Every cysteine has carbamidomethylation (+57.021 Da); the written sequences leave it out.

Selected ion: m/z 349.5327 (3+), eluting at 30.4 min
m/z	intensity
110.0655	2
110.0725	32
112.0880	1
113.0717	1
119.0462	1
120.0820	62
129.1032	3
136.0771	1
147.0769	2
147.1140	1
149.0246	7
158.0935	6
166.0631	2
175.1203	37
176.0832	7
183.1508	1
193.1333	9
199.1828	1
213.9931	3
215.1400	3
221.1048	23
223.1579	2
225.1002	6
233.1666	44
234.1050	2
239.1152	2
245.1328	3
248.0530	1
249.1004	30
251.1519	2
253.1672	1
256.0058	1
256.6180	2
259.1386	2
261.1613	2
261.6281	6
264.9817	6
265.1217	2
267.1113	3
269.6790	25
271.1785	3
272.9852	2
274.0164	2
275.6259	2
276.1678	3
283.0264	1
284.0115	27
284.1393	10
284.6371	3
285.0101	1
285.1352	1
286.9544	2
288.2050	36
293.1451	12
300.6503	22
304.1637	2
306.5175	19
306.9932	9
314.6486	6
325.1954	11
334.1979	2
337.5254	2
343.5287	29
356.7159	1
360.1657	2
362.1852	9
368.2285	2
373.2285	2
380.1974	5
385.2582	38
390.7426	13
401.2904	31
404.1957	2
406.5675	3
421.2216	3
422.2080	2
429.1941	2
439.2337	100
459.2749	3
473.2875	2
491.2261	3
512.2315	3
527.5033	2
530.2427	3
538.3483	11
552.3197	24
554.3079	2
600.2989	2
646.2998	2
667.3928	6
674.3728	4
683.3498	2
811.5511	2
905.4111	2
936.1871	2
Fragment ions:
175.12	y1
288.21	y2
401.29	y3
538.35	y4
269.68	y4^2
667.39	y5
334.20	y5^2
390.74	y6^2
459.27	y7^2
306.52	y7^3
267.11	b2
380.20	b3
646.30	b5
158.09	y1-NH3
271.18	y2-NH3
325.20	y5-H2O^2
249.10	b2-H2O
362.19	b3-H2O
491.23	b4-H2O
314.65	b5-H2O^2
239.12	a2
343.53	p-H2O^3
110.07	immonium H
112.09	immonium R-NH3
Sequence: EHLEHLLR [very strong, 99%]
PTMs: none; Formula: C46H75N15O13; Calculated monoisotopic mass: 1045.5669 Da; Mass error: +9.0 ppm; Intensity explained: 39%; Bonds covered: 7 of 7; Order not fixed by the main ion series: none

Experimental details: Sample source (organism): Homo sapiens. Protease: trypsin. Fragmented using HCD.